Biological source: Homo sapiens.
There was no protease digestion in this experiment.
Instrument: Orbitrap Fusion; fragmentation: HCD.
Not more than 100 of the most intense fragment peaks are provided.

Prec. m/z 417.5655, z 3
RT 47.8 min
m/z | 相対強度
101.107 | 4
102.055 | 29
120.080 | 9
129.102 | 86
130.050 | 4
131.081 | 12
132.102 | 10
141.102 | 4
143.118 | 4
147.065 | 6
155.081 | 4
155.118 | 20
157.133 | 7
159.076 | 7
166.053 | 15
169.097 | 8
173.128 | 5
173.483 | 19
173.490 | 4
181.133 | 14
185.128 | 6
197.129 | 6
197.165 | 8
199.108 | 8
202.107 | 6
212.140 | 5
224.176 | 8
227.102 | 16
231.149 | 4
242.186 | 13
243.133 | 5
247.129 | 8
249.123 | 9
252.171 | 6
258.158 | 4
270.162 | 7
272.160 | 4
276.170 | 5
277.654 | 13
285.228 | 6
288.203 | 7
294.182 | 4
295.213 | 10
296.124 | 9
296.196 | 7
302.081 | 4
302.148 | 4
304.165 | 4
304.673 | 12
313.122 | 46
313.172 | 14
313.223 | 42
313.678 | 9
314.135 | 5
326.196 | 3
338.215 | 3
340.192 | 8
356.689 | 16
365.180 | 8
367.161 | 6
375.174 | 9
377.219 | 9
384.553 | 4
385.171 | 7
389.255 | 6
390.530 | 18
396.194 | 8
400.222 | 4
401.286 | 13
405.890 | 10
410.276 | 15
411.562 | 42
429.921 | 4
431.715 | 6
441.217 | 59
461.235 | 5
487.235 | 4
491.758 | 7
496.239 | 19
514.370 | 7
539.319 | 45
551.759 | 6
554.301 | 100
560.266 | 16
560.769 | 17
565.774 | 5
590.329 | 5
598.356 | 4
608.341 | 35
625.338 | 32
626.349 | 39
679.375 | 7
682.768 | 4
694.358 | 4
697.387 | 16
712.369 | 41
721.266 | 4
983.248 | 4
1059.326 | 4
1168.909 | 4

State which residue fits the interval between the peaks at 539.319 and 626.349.
Observed 87.030, residue mass 87.032, matched to serine (S).

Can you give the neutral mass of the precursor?
The calculation (m/z − 1.00728) × 3 returns 1249.675 Da.

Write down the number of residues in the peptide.
Residue count: 11.

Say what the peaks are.
166.053 y1 +M[Oxidation], 313.122 y2 +F, 441.217 y3 +K, 554.301 y4 +I, 277.654 y4^2+, 625.338 y5 +A, 313.172 y5^2+, 712.369 y6 +S, 356.689 y6^2+, 242.186 b2 +KI, 313.223 b3 +A, 410.276 b4 +P, 539.319 b5 +E, 270.162 b5^2+, 626.349 b6 +S, 313.678 b6^2+, 697.387 b7 +A, 249.123 y2-CH4SO, 377.219 y3-CH4SO, 694.358 y6-H2O, 224.176 b2-H2O, 295.213 b3-H2O, 296.196 b3-NH3, 197.129 b4-NH3^2+, 608.341 b6-H2O, 304.673 b6-H2O^2+, 679.375 b7-H2O, 340.192 b7-H2O^2+, 101.107 a1, 285.228 a3, 598.356 a6, 411.562 precursor-H2O^3+, 131.081 int SA-CO, 141.102 int AP-CO, 157.133 int IA-CO, 159.076 int SA, 169.097 int AP, 185.128 int IA, 199.108 int PE-CO, 227.102 int PE, 272.160 int SAI, 276.170 int KF, 296.124 int PES-H2O, 314.135 int PES, 385.171 int APES, 389.255 int IKF, 102.055 E immonium, 120.080 F immonium

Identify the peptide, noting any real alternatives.
- KIAPESAIKFM[Oxidation], 0.99

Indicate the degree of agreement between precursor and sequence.
m/z calculated: 417.5653. Resulting error: +0.5 ppm.

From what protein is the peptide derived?
Mitochondrial adenyl nucleotide antiporter SLC25A25 (SLC25A25, Q6KCM7), residues 252 to 262 (other genes whose proteins hold it: 1).

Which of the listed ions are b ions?
b2, b3, b4, b5, b6 and b7.

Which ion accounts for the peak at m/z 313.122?
The signal at m/z 313.122 is annotated y2: the last 2 residues (FM), charge 1+.